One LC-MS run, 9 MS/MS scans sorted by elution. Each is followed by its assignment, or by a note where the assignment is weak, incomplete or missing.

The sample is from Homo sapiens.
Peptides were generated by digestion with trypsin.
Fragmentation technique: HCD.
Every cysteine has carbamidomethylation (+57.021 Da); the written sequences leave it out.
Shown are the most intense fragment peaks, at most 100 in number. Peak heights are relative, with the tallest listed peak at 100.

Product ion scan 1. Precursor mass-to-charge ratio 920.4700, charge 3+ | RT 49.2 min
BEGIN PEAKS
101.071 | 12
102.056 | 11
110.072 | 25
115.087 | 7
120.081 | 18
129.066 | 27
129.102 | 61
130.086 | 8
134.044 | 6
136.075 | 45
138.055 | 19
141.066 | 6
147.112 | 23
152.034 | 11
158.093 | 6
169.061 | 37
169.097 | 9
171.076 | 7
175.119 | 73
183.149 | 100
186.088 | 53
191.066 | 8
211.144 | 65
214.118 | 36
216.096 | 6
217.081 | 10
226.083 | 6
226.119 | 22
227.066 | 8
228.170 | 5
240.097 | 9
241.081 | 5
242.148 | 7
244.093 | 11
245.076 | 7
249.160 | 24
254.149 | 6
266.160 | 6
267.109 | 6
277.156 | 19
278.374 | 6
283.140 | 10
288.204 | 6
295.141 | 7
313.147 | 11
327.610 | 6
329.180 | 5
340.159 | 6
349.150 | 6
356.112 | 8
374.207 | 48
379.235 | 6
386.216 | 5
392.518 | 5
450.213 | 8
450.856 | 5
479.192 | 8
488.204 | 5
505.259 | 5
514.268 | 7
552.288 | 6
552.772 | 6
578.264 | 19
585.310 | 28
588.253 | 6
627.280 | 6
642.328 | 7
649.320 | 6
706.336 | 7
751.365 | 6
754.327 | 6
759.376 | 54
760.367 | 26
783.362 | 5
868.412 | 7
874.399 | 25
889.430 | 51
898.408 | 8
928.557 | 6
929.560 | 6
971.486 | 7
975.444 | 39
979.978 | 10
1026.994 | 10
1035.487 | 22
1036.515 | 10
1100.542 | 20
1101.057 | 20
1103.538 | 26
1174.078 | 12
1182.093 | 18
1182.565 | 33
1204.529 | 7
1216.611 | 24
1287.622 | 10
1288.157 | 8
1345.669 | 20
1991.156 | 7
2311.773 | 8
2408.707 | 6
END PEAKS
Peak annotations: 175.119 y1, 759.376 y7, 186.088 b2, 374.207 internal PIY, 136.075 immonium Y, 975.444 y9, 169.061 b2-17, 585.310 y5, 1103.538 y10, 110.072 immonium H, 874.399 y8, 1216.611 y11, 1035.487 y18-17^2+, 1345.669 y12, 1100.542 y19^2+, 1182.093 y20^2+, 120.081 immonium F, 101.071 immonium Q, 102.056 immonium E, 979.978 y17^2+, 283.140 b3, 971.486 y17-17^2+, 158.093 a2, 340.159 internal PNQ, 349.150 internal FSN
Top hit: GQPIYIQFSNHKELKTDSSPNQAR at M+1 (confidence 90%)
Measured neutral mass: 2758.388 Da (M+1 peak) | Residues the ladder does not order: G1-Q2, I6-Q7, F8-K12, P20-A23

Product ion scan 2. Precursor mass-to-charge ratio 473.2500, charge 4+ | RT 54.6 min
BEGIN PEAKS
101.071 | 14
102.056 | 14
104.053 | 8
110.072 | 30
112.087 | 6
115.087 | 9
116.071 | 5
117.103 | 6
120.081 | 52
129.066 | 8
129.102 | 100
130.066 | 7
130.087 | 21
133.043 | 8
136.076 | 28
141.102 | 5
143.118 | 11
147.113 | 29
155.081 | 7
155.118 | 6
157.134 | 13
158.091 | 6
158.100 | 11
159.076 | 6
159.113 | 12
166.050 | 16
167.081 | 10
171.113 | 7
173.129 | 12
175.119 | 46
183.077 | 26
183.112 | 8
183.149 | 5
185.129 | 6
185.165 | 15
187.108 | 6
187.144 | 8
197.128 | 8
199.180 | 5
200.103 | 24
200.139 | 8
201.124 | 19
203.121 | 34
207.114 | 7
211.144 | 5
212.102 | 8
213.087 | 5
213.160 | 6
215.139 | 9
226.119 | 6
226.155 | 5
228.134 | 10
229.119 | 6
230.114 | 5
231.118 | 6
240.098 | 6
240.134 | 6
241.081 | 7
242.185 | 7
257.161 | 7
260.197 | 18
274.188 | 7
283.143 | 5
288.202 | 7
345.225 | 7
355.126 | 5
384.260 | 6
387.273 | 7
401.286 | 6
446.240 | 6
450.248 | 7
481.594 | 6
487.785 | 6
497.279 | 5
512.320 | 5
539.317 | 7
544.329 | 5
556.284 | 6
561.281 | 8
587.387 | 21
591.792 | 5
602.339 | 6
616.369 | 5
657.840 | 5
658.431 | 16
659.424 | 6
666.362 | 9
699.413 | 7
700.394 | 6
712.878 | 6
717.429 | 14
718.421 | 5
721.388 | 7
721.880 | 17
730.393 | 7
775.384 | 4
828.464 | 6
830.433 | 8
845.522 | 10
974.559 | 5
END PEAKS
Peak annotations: 129.102 y1-18, 147.113 y1, 183.077 b2-17, 200.103 b2, 130.087 y1-17, 260.197 y2, 721.880 y12-17^2+, 717.429 y6, 102.056 immonium E, 101.071 immonium Q, 845.522 y7, 666.362 y11^2+, 104.053 immonium M, 721.388 y12-18^2+, 699.413 y6-18, 730.393 y12^2+, 487.785 y8^2+, 700.394 y6-17, 112.087 immonium R-17, 974.559 y8, 544.329 y9^2+
Top hit: AQMVQEDLEKTRAELK at M+1 (confidence 90%)
Measured neutral mass: 1888.971 Da (M+1 peak) | Residues the ladder does not order: A1-Q2, M3-V4, E6-D7, T11-E14
Another precursor seems to contribute: KLAAQSCALSLVR, 3+, precursor 472.94. Ions: 175.119 y1, 242.185 b2, 274.188 y2, 384.260 b4, 387.273 y3, 512.320 b5, 587.387 y5

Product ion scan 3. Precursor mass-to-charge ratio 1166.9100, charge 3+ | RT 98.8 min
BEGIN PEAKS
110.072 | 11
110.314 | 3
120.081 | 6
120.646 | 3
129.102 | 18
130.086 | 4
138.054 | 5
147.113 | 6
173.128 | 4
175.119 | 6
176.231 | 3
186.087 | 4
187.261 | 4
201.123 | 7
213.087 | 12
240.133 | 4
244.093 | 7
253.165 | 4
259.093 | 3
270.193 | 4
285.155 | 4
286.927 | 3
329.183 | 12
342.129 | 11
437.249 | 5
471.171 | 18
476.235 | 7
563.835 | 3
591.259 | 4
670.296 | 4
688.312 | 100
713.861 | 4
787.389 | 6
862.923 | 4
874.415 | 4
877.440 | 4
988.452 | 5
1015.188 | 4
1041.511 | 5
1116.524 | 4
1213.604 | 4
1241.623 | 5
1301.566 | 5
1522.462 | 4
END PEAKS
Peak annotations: 688.312 y6, 471.171 internal PDEE, 129.102 y1-18, 329.183 y3-18, 213.087 internal PD, 342.129 internal PDE, 476.235 y4, 244.093 internal DQ, 201.123 y2-17, 787.389 y7, 147.113 y1, 988.452 y9, 670.296 y6-18, 253.165 b2-17, 713.861 b12^2+, 862.923 b15-17^2+, 874.415 y8, 1116.524 y10, 130.086 y1-17, 591.259 y5, 285.155 internal GQV, 186.087 internal GQ, 270.193 b2, 259.093 internal EE
Top hit: LRQKQEEESLGQVTDQVEVNAQNSVPDEEAK at M+1 (confidence 90%)
Measured neutral mass: 3497.708 Da (M+1 peak) | Residues the ladder does not order: L1-R2, Q3-Q12, V13-A21, E28-A30

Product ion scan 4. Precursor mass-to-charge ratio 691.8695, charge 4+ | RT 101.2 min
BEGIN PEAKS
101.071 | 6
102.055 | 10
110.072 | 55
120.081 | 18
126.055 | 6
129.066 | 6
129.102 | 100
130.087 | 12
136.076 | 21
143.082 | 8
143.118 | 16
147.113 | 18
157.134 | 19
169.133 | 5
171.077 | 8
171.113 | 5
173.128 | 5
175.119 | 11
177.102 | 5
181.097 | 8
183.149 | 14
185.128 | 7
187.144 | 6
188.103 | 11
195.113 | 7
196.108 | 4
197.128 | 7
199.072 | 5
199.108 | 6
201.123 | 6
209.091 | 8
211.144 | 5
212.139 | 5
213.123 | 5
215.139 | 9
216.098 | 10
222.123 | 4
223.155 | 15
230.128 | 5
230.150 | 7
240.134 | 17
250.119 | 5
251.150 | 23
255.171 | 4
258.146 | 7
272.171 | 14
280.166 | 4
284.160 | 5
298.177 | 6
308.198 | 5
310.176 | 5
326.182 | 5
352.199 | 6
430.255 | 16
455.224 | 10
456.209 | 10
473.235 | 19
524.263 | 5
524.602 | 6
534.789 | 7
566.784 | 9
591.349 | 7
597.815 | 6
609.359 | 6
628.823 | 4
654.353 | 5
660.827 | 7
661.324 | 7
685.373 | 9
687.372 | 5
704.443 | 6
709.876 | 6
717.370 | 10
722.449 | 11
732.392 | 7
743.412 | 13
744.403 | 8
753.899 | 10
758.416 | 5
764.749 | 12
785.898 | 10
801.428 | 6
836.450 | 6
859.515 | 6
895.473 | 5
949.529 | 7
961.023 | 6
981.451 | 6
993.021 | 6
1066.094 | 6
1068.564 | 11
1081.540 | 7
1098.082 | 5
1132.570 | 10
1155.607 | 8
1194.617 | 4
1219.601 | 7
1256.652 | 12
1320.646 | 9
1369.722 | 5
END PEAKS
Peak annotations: 129.102 y1-18, 110.072 immonium H, 473.235 b4, 147.113 y1, 130.087 y1-17, 1256.652 y11-64, 764.749 y20^3+, 188.103 a2, 1068.564 y9-64, 785.898 y13^2+, 717.370 y12^2+, 753.899 y13-64^2+, 456.209 b4-17, 1132.570 y9, 102.055 immonium E, 455.224 b4-18, 216.098 b2, 685.373 y12-64^2+, 1320.646 y11, 566.784 y9^2+, 1155.607 y10-64, 661.324 y11^2+ 13C, 660.827 y11^2+, 534.789 y9-64^2+, 1219.601 y10, 732.392 y19^3+, 258.146 y2-18, 993.021 y17^2+, 961.023 y17-64^2+, 609.359 internal PPLSLT, 352.199 internal TIH, 524.602 y13^3+ 13C, 1066.094 y19-64^2+, 298.177 internal PLS, 284.160 internal SPV, 1098.082 y19^2+, 326.182 b3-18, 524.263 y13^3+, 199.072 b2-17, 308.198 internal PPL, 687.372 parent-18^4+, 280.166 internal PLS-18, 628.823 y11-64^2+
Top hit: NTKEPPLSLTIHLTSPVVREEM(+15.99)EK (confidence 90%)
Measured neutral mass: 2763.449 Da | Residues the ladder does not order: N1-T2, K3-E4, P6-L7, S8-I11, P16-E23

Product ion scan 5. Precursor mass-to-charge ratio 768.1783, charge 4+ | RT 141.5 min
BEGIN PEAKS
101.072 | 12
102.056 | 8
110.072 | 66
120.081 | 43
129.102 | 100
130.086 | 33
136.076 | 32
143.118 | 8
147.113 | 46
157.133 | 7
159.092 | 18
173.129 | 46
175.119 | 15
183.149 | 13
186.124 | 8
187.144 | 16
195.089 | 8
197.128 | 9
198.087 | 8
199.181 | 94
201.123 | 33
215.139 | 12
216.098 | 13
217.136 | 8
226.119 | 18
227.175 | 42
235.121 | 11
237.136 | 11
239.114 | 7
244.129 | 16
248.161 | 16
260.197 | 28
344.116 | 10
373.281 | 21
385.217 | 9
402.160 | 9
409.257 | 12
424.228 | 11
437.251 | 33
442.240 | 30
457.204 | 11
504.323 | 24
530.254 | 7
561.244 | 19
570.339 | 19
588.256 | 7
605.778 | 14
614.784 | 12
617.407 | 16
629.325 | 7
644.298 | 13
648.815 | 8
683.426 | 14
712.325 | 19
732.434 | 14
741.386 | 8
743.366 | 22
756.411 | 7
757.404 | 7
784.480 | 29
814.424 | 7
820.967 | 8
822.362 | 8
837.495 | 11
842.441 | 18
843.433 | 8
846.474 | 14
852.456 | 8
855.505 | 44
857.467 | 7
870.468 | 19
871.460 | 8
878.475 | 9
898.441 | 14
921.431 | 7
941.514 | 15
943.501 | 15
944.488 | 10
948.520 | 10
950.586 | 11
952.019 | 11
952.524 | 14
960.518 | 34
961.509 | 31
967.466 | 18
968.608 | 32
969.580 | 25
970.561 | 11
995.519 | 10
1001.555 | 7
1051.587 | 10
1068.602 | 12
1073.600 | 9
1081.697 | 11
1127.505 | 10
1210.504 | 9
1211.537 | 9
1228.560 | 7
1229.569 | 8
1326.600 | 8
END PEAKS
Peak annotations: 129.102 y1-18, 199.181 a2, 110.072 immonium H, 147.113 y1, 855.505 y8, 120.081 immonium F, 227.175 b2, 130.086 y1-17, 968.608 y9, 442.240 y4, 784.480 y7, 870.468 b9, 570.339 y5, 187.144 internal LT-28, 244.129 internal DK, 248.161 y2, 943.501 y17-17^2+, 941.514 b27^3+, 683.426 y6, 952.524 b10-17, 216.098 internal TGG, 101.072 immonium Q, 1068.602 b11, 215.139 internal LT, 837.495 y8-18, 950.586 y9-18, 952.019 y17^2+, 424.228 y4-18, 948.520 y27^3+, 1051.587 b11-17, 197.128 internal LT-18, 878.475 y16^2+, 385.217 y3, 195.089 internal GH, 102.056 immonium E, 852.456 b9-18, 198.087 internal TGG-18, 820.967 y15^2+, 186.124 internal KG, 239.114 internal HT, 814.424 b16-17^2+, 1001.555 y18^2+, 756.411 b8, 857.467 b17-18^2+
Top hit: ILTGGADKNVVVFDKSSEQILATLKGHTK (confidence 99%)
Measured neutral mass: 3068.684 Da | Residues the ladder does not order: T3-K8, K15-I20

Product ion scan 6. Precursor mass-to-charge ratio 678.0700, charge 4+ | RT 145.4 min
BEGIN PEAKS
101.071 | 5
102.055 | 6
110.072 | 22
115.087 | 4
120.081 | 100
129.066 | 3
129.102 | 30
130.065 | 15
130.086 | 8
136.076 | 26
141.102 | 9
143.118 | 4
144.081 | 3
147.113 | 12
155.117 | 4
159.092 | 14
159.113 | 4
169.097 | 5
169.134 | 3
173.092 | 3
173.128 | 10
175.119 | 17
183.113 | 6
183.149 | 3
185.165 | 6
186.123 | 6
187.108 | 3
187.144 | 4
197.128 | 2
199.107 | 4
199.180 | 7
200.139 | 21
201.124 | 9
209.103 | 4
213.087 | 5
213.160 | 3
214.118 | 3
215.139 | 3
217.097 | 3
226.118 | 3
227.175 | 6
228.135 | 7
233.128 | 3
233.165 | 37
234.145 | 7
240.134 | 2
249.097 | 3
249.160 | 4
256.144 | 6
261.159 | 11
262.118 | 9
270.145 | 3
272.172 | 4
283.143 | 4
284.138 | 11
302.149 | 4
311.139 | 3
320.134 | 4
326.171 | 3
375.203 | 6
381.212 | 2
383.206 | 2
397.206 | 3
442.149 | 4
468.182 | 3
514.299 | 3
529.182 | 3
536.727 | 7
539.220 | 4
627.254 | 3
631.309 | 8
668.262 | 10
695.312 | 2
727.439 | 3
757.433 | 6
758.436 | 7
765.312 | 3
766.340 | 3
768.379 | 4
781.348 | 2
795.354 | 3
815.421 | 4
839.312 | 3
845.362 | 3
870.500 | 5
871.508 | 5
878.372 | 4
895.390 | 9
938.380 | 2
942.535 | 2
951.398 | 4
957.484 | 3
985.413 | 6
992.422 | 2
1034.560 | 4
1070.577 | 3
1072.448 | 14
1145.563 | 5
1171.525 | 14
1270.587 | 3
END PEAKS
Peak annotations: 120.081 immonium F, 233.165 a2, 129.102 y1-18, 136.076 immonium Y, 110.072 immonium H, 200.139 internal NI-28, 1072.448 y9, 159.092 immonium W, 1171.525 y10, 147.113 y1, 284.138 internal PW, 261.159 b2, 173.128 internal IS-28, 201.124 internal IS, 262.118 internal FN, 130.086 y1-17, 631.309 y5, 228.135 internal NI, 234.145 y2, 536.727 y9^2+, 256.144 internal PW-28, 985.413 y8, 375.203 b3, 183.113 internal IS-18, 102.055 immonium E, 101.071 immonium Q, 169.097 internal VS-18, 159.113 internal VS-28, 199.107 y3^2+, 283.143 internal FY-28, 768.379 y6, 442.149 internal SGCH, 209.103 internal HA, 468.182 internal SDQH, 311.139 internal FY, 397.206 y3, 187.108 internal VS, 1270.587 y11, 383.206 internal PWV
Top hit: LFNISDQHAEPWVVSGCHSFYSK at M+1 (confidence 90%)
Measured neutral mass: 2708.251 Da (M+1 peak) | Residues the ladder does not order: L1-F2, I4-W12, G16-C17, S19-F20

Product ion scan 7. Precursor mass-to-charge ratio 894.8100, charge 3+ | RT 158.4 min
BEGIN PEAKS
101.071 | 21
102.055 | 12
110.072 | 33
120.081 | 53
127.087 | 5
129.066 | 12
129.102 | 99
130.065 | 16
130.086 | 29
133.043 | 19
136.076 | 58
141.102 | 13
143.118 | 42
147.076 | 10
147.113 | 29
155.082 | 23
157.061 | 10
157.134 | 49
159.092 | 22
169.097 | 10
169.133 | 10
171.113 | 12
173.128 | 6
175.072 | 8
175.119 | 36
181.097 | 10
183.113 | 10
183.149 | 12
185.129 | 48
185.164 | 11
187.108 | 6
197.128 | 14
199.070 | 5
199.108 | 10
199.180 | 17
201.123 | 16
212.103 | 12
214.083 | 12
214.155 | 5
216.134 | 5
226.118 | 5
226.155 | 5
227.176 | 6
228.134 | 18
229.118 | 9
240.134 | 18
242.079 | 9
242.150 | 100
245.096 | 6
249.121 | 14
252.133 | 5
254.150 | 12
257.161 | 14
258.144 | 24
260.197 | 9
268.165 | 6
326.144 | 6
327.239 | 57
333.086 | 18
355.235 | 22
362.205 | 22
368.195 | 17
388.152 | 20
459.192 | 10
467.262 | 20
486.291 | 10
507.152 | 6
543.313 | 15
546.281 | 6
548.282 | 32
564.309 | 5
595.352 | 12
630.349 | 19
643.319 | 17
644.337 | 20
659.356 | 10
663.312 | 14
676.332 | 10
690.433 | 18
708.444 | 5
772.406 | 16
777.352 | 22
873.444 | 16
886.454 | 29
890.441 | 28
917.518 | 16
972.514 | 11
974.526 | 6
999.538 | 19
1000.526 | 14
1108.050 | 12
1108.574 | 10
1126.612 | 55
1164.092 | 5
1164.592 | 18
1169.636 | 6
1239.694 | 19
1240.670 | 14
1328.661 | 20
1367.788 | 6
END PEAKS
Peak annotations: 242.150 b3, 129.102 y1-18, 327.239 a4, 120.081 immonium F, 157.134 a2, 185.129 b2, 548.282 y4, 147.113 y1, 130.086 y1-17, 890.441 y7, 258.144 y2-17, 355.235 b4, 777.352 y6, 362.205 y3, 159.092 immonium W, 101.071 immonium Q, 1328.661 y11, 1164.592 y19^2+, 257.161 y2-18, 663.312 y5, 1108.050 y18^2+, 326.144 internal PNN, 214.155 a3
Top hit: LAGIIN(+0.98)FQRPKDPNNLLNDWSQK (confidence 40%) or LAGIINFQ(+0.98)RPKDPNNLLNDWSQK (confidence 25%) or LAGIINFQRPKDPNNLLNDWSQK at M+1 (confidence 25%)
Measured neutral mass: 2681.408 Da

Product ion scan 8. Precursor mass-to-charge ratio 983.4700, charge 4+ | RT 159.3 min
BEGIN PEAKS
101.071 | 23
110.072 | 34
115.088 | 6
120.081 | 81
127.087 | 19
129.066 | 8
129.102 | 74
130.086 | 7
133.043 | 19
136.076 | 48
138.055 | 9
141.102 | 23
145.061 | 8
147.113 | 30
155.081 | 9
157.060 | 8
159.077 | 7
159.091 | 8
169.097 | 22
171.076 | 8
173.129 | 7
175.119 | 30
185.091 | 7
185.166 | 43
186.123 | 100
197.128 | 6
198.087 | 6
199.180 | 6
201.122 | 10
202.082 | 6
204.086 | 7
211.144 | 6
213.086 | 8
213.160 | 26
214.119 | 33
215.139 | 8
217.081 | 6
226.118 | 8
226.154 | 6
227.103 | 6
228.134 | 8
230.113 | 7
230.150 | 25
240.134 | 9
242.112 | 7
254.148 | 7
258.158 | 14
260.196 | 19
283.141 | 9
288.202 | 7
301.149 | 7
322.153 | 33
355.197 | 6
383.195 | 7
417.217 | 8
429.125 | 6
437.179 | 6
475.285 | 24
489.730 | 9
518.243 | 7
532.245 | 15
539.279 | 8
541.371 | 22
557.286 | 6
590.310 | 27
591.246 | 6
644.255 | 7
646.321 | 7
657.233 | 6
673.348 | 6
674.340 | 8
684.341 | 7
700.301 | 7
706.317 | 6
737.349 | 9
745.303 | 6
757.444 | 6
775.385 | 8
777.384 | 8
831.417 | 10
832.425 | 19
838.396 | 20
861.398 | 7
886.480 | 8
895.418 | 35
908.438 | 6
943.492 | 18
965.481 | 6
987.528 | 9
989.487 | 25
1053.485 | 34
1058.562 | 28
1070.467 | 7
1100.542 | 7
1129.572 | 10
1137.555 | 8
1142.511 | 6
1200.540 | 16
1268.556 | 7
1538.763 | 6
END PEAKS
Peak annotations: 120.081 immonium F, 129.102 y1-18, 185.166 a2, 895.418 y8, 110.072 immonium H, 1053.485 y10, 147.113 y1, 590.310 y5, 213.160 b2, 989.487 y10-64, 475.285 y4, 101.071 immonium Q, 541.371 b5, 838.396 y7, 260.196 y2, 133.043 immonium C(cam), 831.417 y8-64, 737.349 y6, 987.528 b9, 489.730 y9-18^2+, 886.480 b8, 518.243 y10-18^2+, 130.086 y1-17, 757.444 b7, 908.438 y17-17^2+, 557.286 b11-18^2+, 673.348 y6-64
Top hit: VLTKVTDETSGCSLTCAQFHPDGLIFGTGTM(+15.99)DSQIK (confidence 90%)
Measured neutral mass: 3929.851 Da | Residues the ladder does not order: V1-L2, T3-V5, T6-D7, S10-F26, G27-T28, S33-Q34

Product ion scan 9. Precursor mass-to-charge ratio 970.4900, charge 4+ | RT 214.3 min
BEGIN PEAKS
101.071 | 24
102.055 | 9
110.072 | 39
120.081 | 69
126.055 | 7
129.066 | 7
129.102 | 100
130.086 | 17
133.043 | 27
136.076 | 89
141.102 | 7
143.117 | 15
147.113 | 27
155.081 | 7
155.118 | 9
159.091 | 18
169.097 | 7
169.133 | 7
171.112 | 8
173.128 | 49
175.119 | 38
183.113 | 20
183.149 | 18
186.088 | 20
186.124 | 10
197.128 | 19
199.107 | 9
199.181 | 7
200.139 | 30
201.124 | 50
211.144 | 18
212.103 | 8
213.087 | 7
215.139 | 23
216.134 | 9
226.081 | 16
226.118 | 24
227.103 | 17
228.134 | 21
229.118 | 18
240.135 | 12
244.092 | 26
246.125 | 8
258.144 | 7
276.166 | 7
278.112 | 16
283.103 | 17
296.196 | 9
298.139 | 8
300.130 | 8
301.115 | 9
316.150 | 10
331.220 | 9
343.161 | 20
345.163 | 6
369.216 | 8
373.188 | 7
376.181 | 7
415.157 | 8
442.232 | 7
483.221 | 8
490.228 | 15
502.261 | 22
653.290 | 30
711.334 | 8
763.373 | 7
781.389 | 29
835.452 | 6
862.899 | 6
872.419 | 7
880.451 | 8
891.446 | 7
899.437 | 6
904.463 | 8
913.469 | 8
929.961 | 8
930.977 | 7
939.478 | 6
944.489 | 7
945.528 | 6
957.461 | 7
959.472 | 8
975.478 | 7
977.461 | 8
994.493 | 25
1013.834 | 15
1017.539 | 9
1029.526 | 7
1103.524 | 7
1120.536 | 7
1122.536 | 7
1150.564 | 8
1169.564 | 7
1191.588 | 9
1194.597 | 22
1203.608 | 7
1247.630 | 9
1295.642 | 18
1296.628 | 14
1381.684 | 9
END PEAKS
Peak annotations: 129.102 y1-18, 136.076 immonium Y, 120.081 immonium F, 201.124 b2, 173.128 a2, 653.290 y5, 781.389 y6, 133.043 immonium C(cam), 147.113 y1, 994.493 y8, 101.071 immonium Q, 1194.597 y10, 183.113 b2-18, 1295.642 y11, 130.086 y1-17, 490.228 y4, 316.150 internal SLD, 296.196 b3-18, 301.115 internal DGQ, 300.130 internal GQN, 880.451 y7, 711.334 b7-17, 1150.564 y29^3+, 977.461 y8-17, 415.157 internal DGQN, 298.139 internal SLD-18, 376.181 y3, 763.373 y6-18
Top hit: LSLDGQNIYNACCTLRIDFSKLTSLNVKYNNDK at M+1 (confidence 85%)
Measured neutral mass: 3877.931 Da (M+1 peak) | Residues the ladder does not order: L1-S2, L3-D4, G5-L22, S24-L25, N31-D32